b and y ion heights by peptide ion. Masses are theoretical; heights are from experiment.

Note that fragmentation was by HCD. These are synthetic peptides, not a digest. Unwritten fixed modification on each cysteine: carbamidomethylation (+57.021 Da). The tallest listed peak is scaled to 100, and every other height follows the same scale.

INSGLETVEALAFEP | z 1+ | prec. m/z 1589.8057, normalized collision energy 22
1474.742=100 <b14>
1198.631=53 <b12>
1345.700=47 <b13>
1127.594=45 <b11>
1014.510=33 <b10>
943.473=12 <b9>
814.430=10 <b8>

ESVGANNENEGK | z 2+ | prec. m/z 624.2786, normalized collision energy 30
932.407=100 <y9>
804.348=45 <y7>
875.385=23 <y8>
690.305=22 <y6>
516.241=19 <y10++>
204.134=17 <y2>
217.082=15 <b2>
1031.475=15 <y10>
447.220=14 <y4>
915.380=13 <b9>
576.262=9 <y5>
333.177=6 <y3>
402.678=4 <y7++>
466.707=4 <y9++>
147.113=3 <y1>
438.196=3 <y8++>
559.757=3 <y11++>
558.252=2 <b6>
316.150=1 <b3>
373.172=1 <b4>

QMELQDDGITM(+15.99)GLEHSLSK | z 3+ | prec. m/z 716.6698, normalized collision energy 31
870.468=100 <y8>
1118.551=73 <y10>
559.779=64 <y10++>
759.859=56 <y14++>
700.362=51 <y6>
234.145=49 <y2>
571.320=46 <y5>
1017.503=46 <y9>
823.888=39 <y15++>
434.261=38 <y4>
147.113=32 <y1>
880.430=32 <y16++>
644.832=29 <y12++>
260.106=27 <b2>
389.149=26 <b3>
944.951=22 <y17++>
702.345=21 <y13++>
813.446=19 <y7>
509.255=18 <y9++>
347.229=15 <y3>
435.738=8 <y8++>
502.233=5 <b4>
1288.657=5 <y12>
1403.683=4 <y13>

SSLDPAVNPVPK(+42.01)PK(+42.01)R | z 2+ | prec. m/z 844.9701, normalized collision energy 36
905.557=100 <y7>
1019.600=82 <y8>
709.436=75 <y5>
1286.758=29 <y11>
1118.668=20 <y9>
442.277=18 <y3>
403.182=10 <b4>
175.071=9 <b2>
670.341=9 <b7>
808.504=9 <y6>
571.272=8 <b6>
1189.705=8 <y10>
175.119=7 <y1>
784.384=1 <b8>